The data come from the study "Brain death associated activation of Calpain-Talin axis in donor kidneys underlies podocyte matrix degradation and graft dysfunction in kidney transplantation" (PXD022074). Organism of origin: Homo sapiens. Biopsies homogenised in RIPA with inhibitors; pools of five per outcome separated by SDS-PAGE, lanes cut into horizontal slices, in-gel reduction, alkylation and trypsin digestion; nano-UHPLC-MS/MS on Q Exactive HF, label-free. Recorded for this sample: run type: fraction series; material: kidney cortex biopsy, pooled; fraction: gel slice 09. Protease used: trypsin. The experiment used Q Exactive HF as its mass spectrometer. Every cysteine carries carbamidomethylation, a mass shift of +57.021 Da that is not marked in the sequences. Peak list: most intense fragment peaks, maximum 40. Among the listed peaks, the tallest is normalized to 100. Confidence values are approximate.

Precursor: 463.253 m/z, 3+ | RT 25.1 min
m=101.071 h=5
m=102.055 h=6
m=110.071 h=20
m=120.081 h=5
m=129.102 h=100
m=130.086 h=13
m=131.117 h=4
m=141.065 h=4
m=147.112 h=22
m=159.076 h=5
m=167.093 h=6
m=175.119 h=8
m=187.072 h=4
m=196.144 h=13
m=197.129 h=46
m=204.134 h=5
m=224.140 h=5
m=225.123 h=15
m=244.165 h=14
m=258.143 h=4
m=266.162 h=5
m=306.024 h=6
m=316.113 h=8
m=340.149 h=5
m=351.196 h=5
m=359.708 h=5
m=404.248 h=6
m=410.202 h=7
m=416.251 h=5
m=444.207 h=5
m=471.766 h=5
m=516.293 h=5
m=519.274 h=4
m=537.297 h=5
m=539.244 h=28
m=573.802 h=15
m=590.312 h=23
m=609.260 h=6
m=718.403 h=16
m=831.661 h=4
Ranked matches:
#1 QLDAEIKADKEK: 99%
Modified residues: none | Chemical formula: C59H102N16O22 | Calculated mass: 1386.7355 Da | Share of listed intensity explained: 68% | Bond coverage: 8 of 11 | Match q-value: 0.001 | Protein: WD repeat-containing protein 91 (WDR91, A4D1P6) | Species: Homo sapiens | Measured neutral mass: 1386.737 Da
Annotation:
101.071 → a_1
102.055 → imm. E
129.102 → y_1-H2O
130.086 → y_1-NH3
147.112 → y_1
159.076 → internal DA-CO
187.072 → internal DA
224.140 → b_2-H2O
225.123 → b_2-NH3
258.143 → y_2-H2O
316.113 → internal DAE
340.149 → b_3-NH3
351.196 → y_6-NH3^2
359.708 → y_6^2
404.248 → y_3
410.202 → b_4-H2O
416.251 → y_7^2
444.207 → internal ADKE
471.766 → y_8-H2O^2
516.293 → y_9^2
519.274 → y_4
539.244 → b_5-H2O
573.802 → y_10^2
590.312 → y_5
718.403 → y_6